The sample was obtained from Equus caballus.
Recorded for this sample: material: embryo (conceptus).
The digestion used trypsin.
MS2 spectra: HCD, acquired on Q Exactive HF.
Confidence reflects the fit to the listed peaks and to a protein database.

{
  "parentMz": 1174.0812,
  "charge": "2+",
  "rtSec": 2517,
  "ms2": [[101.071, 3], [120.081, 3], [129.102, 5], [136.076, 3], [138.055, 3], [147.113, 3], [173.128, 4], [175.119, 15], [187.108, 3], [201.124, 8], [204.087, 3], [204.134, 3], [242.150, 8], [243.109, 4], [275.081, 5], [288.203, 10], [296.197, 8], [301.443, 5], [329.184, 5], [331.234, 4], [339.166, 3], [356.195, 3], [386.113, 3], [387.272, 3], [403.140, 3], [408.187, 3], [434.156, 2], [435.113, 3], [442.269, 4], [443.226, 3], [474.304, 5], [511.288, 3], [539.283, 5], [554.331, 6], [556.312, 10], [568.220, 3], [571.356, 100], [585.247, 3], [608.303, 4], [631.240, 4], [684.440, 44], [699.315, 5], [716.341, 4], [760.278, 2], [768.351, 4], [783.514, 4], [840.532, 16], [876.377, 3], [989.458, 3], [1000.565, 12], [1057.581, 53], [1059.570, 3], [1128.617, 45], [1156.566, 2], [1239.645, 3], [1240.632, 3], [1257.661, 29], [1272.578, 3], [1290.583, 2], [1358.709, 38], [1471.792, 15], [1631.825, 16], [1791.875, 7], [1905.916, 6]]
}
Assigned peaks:
- 175.119: y1
- 288.203: y2
- 387.272: y3
- 474.304: y4
- 571.356: y5
- 684.440: y6
- 783.514: y7
- 840.532: y8
- 1000.565: y9
- 1057.581: y10
- 1128.617: y11
- 1257.661: y12
- 1358.709: y13
- 1471.792: y14
- 1631.825: y15
- 1791.875: y16
- 1905.916: y17
- 201.124: b2
- 442.269: b4
- 556.312: b5
- 716.341: b6
- 876.377: b7
- 989.458: b8
- 1290.583: b11
- 554.331: y5-NH3
- 1239.645: y12-H2O
- 1240.632: y12-NH3
- 296.197: b3-H2O
- 539.283: b5-NH3
- 699.315: b6-NH3
- 1272.578: b11-H2O
- 173.128: a2
- 187.108: SV internal
- 242.150: LQ internal
- 243.109: QN internal
- 275.081: NC(cam) internal
- 329.184: SLQ internal
- 356.195: LQN internal
- 403.140: QNC(cam) internal
- 434.156: C(cam)C(cam)L internal
- 435.113: NC(cam)C(cam) internal
- 443.226: SLQN internal
- 101.071: Imm-Q
Best hit: LSLQNC(cam)C(cam)LTEAGC(cam)GVLPSVLR
Conf.: 99%
Chemical formula: C97H167N29O32S3 | Error: -0.7 ppm | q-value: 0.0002 | Source protein: Ribonuclease inhibitor (RNH1, A0A3Q2GW51) | Position in protein: 312-332 | Organism: Equus caballus | Measured neutral mass: 2346.148 Da